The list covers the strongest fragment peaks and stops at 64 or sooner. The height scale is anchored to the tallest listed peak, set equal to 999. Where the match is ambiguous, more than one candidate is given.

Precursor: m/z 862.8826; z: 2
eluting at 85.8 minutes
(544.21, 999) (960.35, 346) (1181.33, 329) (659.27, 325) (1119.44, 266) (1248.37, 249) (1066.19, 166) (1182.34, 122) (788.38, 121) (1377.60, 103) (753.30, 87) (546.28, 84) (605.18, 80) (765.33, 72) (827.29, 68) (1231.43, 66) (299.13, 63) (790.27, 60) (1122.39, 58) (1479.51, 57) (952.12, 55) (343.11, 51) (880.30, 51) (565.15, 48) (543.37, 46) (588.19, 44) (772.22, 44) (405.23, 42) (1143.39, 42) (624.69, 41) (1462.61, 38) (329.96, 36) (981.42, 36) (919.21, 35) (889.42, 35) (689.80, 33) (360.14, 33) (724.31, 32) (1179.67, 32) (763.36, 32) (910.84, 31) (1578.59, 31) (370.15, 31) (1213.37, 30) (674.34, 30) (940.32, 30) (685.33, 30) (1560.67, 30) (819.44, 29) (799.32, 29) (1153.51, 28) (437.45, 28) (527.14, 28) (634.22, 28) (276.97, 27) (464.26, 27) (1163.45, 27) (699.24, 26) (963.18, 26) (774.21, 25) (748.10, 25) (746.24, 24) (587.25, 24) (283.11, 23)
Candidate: LSFEQC(+57.02)N(+0.98)GEDPSNVK
Certainty: 99%
Mods: carbamidomethylation on C6 and deamidation on N7 | Calculated monoisotopic mass: 1723.7359 Da | Precursor mass error: +8.5 ppm | Intensity explained: 68% | Bonds covered: 11 of 14 | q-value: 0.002 | Measured neutral mass: 1723.751 Da | Order taken from the database: L1-F3, P11-S12
Fragment assignments: 360.14 [y3] | 544.21 [y5] | 659.27 [y6] | 788.38 [y7] | 960.35 [y9] | 1248.37 [y11] | 624.69 [y11^2+] | 1377.60 [y12] | 605.18 [b5] | 765.33 [b6] | 880.30 [b7] | 1066.19 [b9] | 1181.33 [b10] | 1479.51 [b13] | 1578.59 [b14] | 343.11 [y3-NH3] | 527.14 [y5-NH3] | 827.29 [y8-H2O] | 1231.43 [y11-NH3] | 587.25 [b5-H2O] | 588.19 [b5-NH3] | 919.21 [b8-H2O] | 1163.45 [b10-H2O] | 1462.61 [b13-NH3] | 1560.67 [b14-H2O] | 1182.34 [b10 13C]

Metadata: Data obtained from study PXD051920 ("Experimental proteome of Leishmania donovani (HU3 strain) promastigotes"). Derived from Leishmania donovani. Mid-log promastigotes lysed in SDS/urea buffer; S-Trap trypsin digestion or short-run SDS-PAGE in-gel digestion with trypsin or chymotrypsin; C18 desalting; nanoLC (180 min gradient, C18) on LTQ-Orbitrap Velos Pro, top-20 DDA with dynamic exclusion. The sample: strain: HU3; material: promastigote cells; time: mid-logarithmic growth phase; medium: RPMI with 10% fetal bovine serum and hemin. For digestion, trypsin was used. Instrument used: LTQ Orbitrap Velos. MS2 resolution: low (0.5 m/z tolerance).